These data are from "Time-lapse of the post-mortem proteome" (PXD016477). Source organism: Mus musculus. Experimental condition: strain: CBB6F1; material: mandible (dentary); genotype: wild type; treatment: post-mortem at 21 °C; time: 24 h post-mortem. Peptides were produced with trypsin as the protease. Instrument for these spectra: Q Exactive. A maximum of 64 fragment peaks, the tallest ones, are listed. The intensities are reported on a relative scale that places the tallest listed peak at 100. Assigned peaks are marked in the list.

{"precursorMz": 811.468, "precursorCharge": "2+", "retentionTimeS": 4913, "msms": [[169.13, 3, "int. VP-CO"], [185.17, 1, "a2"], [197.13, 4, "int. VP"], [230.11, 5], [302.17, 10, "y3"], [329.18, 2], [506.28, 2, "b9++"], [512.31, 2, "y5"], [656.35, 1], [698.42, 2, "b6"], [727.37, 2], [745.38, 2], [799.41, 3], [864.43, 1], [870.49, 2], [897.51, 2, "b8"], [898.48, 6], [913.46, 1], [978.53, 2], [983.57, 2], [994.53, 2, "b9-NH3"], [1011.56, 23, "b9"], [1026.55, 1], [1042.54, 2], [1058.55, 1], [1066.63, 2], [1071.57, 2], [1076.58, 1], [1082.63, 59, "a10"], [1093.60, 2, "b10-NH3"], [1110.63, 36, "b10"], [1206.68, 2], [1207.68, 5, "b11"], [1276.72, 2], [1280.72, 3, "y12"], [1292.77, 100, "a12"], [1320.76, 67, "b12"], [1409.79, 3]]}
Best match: LVEISRAQNVPLPVS
Estimated confidence: very strong, 99%
Modifications: none; Formula: C72H124N20O22; Intensity explained: 88%; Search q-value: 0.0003; Source protein: Alpha-2-HS-glycoprotein (Ahsg, P29699); Observed mass: 1620.921 Da